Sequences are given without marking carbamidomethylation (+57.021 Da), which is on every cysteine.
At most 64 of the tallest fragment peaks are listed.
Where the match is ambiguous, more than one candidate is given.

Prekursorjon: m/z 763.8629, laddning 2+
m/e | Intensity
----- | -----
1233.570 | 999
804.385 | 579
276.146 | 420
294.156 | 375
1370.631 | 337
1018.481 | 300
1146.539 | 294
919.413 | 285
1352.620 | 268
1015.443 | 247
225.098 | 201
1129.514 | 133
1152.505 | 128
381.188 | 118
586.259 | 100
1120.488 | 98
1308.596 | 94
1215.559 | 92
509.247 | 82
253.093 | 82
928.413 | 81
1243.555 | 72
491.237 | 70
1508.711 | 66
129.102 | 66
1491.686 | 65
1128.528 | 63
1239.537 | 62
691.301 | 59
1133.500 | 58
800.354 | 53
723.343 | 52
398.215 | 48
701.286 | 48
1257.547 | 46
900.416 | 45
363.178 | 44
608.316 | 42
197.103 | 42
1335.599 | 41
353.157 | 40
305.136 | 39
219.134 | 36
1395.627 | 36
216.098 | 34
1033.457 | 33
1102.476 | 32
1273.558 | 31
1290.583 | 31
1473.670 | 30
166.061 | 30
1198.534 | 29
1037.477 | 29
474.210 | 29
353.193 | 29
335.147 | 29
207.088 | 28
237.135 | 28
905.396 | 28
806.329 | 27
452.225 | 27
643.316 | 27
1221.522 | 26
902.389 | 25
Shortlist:
1) GVHSQVDGRQEDSL (confidence 99%)
Modifications: none
Monoisotopic mass: 1525.7121 Da
Mass error: -0.6 ppm
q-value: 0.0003
Species: Caenorhabditis elegans
Explained peaks:
219.13 → y2
804.39 → y7
919.41 → y8
1018.48 → y9
1146.54 → y10
1233.57 → y11
1370.63 → y12
294.16 → b3
381.19 → b4
509.25 → b5
608.32 → b6
723.34 → b7
1308.60 → b12
1395.63 → b13
902.39 → y8-NH3
1128.53 → y10-H2O
1129.51 → y10-NH3
1215.56 → y11-H2O
1352.62 → y12-H2O
276.15 → b3-H2O
363.18 → b4-H2O
491.24 → b5-H2O
1290.58 → b12-H2O
129.10 → a2
353.19 → a4
197.10 → int(HS-CO)
207.09 → int(HS-H2O)
216.10 → int(SQ)
225.10 → int(HS)
237.14 → int(VH)
335.15 → int(HSQ-H2O)
353.16 → int(HSQ)
452.23 → int(VHSQ)

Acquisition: Derived from Caenorhabditis elegans. Recorded for this sample: strain: syp-4::ha(ie29); gfp::cosa-1(meIs8); genotype: HA-tagged SYP-4, GFP-tagged COSA-1; material: meiotic nuclei from germline; time: young adult (48 hours after L1); medium: peptone-enriched nematode growth medium with E. coli OP50; treatment: bait: anti-HA antibody (SYP-4::HA); extract: anti-HA immunoprecipitation, in-gel digestion. The proteins were cleaved with chymotrypsin.